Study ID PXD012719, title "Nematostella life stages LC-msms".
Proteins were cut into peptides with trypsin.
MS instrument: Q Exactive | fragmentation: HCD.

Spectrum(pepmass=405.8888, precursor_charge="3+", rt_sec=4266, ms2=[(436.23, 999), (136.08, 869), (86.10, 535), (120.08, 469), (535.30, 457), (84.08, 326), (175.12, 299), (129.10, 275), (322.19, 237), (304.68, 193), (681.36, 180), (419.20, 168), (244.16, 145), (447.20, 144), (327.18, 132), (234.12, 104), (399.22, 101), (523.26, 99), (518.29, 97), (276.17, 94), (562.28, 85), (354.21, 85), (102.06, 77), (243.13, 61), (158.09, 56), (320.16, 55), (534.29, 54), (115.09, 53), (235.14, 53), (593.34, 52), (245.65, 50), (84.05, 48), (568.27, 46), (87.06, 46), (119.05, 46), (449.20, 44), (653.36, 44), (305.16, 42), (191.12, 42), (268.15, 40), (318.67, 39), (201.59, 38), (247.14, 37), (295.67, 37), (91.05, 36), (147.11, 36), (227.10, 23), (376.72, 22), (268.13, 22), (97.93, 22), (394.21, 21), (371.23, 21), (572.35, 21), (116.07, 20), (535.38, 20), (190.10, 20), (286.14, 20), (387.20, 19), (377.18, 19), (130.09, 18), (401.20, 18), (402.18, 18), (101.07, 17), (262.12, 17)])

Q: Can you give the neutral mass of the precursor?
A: 1214.645 Da = 3 × (m/z − 1.00728).

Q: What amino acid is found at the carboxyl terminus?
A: The residue is arginine (R).

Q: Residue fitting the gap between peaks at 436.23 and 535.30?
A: They sit 99.07 apart, and that matches valine (V) (residue mass 99.07).

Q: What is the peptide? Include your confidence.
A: FKELYVNFR
Confidence in the match: secure, 99%

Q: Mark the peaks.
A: y_1 = 175.12 | y_2 = 322.19 | y_3 = 436.23 | y_4 = 535.30 | y_4^2+ = 268.15 | b_2 = 276.17 | b_5 = 681.36 | y_1-NH3 = 158.09 | y_2-NH3 = 305.16 | y_3-NH3 = 419.20 | b_3-H2O = 387.20 | a_5 = 653.36 | internal-NF-CO = 234.12 | internal-EL = 243.13 | internal-NF = 262.12 | internal-KEL = 371.23 | internal-YVN = 377.18 | internal-KELY = 534.29 | immonium E-H2O = 84.05 | immonium K-NH3 = 84.08 | immonium L/I = 86.10 | immonium N = 87.06 | immonium E = 102.06 | immonium F = 120.08 | immonium Y = 136.08

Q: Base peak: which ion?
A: Assignment for m/z 436.23: y_3, i.e. the last 3 residues (NFR), charge 1+.

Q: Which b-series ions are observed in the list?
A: b2 and b5.

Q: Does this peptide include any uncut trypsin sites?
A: The sequence shows 1: after K2.

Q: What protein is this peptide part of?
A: ADP/ATP translocase (NEMVEDRAFT_v1g239511, A7RN38), residues 292 to 300.